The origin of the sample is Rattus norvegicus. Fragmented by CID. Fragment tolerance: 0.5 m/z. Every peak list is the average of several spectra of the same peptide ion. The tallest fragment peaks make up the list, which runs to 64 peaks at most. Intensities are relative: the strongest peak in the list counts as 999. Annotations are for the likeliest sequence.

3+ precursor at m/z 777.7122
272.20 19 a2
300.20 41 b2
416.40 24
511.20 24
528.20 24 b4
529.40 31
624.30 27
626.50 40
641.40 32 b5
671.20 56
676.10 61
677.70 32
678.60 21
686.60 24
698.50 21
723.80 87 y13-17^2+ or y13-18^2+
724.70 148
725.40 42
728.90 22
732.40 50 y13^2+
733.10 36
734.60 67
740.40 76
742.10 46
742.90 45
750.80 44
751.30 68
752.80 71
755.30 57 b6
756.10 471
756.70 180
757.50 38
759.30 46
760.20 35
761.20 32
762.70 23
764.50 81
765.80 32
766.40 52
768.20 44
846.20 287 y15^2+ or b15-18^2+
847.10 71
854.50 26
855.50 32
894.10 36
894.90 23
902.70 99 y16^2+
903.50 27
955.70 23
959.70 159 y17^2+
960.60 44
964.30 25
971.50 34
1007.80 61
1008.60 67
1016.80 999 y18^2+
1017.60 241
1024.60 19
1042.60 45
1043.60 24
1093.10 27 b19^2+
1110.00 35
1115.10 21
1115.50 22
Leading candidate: LWNNINLIVTSDHGMTQC[Carbamidomethyl]SK (99%)
Modifications: carbamidomethylation on C18; Theoretical neutral mass: 2330.1147 Da; Cleavages seen: 7 of 19; Taxon: Rattus norvegicus; Order not shown by the fragments: L1-W2, I8-S19